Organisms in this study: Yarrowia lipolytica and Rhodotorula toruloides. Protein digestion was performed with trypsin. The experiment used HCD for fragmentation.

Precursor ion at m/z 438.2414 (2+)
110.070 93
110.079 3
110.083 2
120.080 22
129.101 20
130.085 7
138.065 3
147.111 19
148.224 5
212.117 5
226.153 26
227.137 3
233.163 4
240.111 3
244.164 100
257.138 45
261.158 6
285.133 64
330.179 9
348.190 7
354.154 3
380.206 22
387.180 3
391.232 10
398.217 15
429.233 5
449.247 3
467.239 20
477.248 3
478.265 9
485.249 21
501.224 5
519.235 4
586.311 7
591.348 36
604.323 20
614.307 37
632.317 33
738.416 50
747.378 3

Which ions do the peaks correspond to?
[(110.07, "H immonium"), (120.08, "F immonium"), (129.10, "y(1)-H2O+"), (130.09, "y(1)-NH3+"), (147.11, "y(1)+"), (226.15, "y(2)-H2O+"), (227.14, "y(2)-NH3+"), (233.16, "internal FL-CO"), (244.16, "y(2)+"), (257.14, "a(2)+"), (261.16, "internal FL"), (285.13, "b(2)+"), (330.18, "internal FLS-H2O"), (348.19, "internal FLS"), (380.21, "b(3)-H2O+"), (391.23, "y(3)+"), (398.22, "b(3)+"), (429.23, "parent-H2O++"), (467.24, "b(4)-H2O+"), (478.27, "y(4)+"), (485.25, "b(4)+"), (591.35, "y(5)+"), (604.32, "a(5)+"), (614.31, "b(5)-H2O+"), (632.32, "b(5)+"), (738.42, "y(6)+")]

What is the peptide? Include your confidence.
HFLSFPK
Est. probability: 99%